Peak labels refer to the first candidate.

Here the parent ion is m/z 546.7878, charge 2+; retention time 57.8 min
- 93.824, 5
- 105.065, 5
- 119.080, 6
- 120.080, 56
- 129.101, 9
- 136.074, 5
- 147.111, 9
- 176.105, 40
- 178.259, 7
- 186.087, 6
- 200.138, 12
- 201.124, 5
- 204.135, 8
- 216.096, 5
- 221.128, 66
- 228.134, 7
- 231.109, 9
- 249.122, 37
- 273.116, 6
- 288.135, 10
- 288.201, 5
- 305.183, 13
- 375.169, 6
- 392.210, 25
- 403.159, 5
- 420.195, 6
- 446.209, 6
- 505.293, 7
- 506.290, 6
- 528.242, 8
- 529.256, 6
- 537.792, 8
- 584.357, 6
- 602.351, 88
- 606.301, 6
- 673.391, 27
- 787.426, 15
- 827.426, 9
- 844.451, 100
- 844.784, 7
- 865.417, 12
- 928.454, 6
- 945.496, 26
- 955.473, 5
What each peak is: y1 +K 147.111, y2 +G 204.135, y3 +T 305.183, y4 +S 392.210, y5 +L 505.293, y6 +P 602.351, y7 +A 673.391, y8 +N 787.426, y9 +G 844.451, y10 +T 945.496, b2 +FT 249.122, b4 +GN 420.195, y1-H2O 129.101, y9-NH3 827.426, b2-H2O 231.109, b3-H2O 288.135, b4-NH3 403.159, b10-H2O 928.454, a2 221.128, p-H2O++ 537.792, NA internal 186.087, LS internal 201.124, TGN internal 273.116, imm F 120.080
Proposed peptide: FTGNAPLSTGK 99%
Elemental formula: C48H77N13O16
Theoretical neutral mass: 1091.5611 Da
Mass error: -0.1 ppm
Explained intensity: 77%
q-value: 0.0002
Neutral mass: 1091.561 Da
Order not shown by the fragments: none

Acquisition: The sample: organism: Saccharomyces cerevisiae. Enzymatic digestion was performed using trypsin. The experiment used HCD for fragmentation.